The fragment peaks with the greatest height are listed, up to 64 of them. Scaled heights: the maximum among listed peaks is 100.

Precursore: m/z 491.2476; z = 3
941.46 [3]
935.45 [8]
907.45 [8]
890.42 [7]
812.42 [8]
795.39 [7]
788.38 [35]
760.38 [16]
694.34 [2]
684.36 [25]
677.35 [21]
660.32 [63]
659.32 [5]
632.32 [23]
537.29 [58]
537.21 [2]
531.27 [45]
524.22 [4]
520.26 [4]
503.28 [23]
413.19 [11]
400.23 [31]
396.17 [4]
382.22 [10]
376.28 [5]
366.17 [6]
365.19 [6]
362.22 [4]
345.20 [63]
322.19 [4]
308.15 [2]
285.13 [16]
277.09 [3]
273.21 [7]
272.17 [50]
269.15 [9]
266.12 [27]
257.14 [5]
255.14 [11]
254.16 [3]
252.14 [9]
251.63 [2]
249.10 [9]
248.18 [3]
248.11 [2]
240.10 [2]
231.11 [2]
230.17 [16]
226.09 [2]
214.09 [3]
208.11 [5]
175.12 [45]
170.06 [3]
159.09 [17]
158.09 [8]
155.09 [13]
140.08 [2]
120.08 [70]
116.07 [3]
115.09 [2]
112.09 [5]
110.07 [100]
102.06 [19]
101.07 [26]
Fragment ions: 101.07 = imm(Q) | 102.06 = imm(E) | 110.07 = imm(H) | 112.09 = imm(R-NH3) | 120.08 = imm(F) | 158.09 = y1-NH3 | 159.09 = imm(W) | 175.12 = y1 | 230.17 = whole tag | 254.16 = y2-H2O | 255.14 = y2-NH3 | 257.14 = internal FH-CO | 266.12 = internal HQ | 269.15 = y4 2+ | 272.17 = y2 | 285.13 = internal FH | 345.20 = b1 | 382.22 = y3-H2O | 400.23 = y3 | 413.19 = internal QFH | 503.28 = a2 | 520.26 = y4-NH3 | 531.27 = b2 | 537.29 = y4 | 632.32 = a3 | 660.32 = b3 | 684.36 = y5 | 760.38 = a4 | 788.38 = b4 | 795.39 = y6-NH3 | 812.42 = y6 | 907.45 = a5 | 935.45 = b5 | 941.46 = y7
Call: [+229.1629]-DWEQFHQPR [confident]
Formula: C64[13C]4H95N18[15N]O18; Explained intensity: 86%; Backbone bonds with an ion: 8 of 8; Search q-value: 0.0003; From protein: dCTP pyrophosphatase 1 (DCTPP1, Q9H773); Position in protein: 46-54; Order taken from the database: none

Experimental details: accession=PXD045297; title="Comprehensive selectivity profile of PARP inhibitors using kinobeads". The sample under study is from Homo sapiens. Conditions of this sample: material: lysate mix of HEK293, K-562, HepG2 cells and placenta; method: kinobeads pull-down, TMT labelled. The digest was prepared with trypsin.